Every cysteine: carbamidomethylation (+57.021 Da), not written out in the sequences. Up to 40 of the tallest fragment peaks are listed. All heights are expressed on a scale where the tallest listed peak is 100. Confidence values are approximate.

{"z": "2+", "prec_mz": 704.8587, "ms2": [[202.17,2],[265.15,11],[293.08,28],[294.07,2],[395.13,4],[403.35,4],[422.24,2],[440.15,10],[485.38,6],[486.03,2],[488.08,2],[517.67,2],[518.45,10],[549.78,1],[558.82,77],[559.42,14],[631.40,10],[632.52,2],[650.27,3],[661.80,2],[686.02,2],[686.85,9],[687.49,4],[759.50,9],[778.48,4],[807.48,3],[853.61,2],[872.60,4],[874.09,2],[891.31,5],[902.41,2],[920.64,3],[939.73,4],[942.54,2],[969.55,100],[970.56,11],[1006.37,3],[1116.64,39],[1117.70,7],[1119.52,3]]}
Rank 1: YEFPLQLDLDR
Certainty: 50%
Competing matches: YEFPIQLDLDR - 50%
Precursor neutral mass: 1407.703 Da
Peaks accounted for for the first candidate: [(403.35, "y3"), (518.45, "y4"), (631.40, "y5"), (759.50, "y6"), (872.60, "y7"), (969.55, "y8"), (485.38, "y8++"), (1116.64, "y9"), (558.82, "y9++"), (293.08, "b2"), (440.15, "b3"), (650.27, "b5"), (778.48, "b6"), (891.31, "b7"), (1006.37, "b8"), (1119.52, "b9"), (422.24, "b3-H2O"), (265.15, "a2"), (970.56, "y8 M+1"), (1117.70, "y9 M+1")]

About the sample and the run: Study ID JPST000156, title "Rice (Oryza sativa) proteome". Taxonomy: Oryza sativa. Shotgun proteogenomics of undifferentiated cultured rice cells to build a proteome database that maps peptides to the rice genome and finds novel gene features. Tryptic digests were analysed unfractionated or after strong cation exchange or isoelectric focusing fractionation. The sample: material: undifferentiated cultured cells; extract: tryptic digest. Protein digestion was performed with trypsin. Measurements were performed with LTQ Orbitrap as the instrument. The fragment scans are low resolution (about ±0.5 m/z).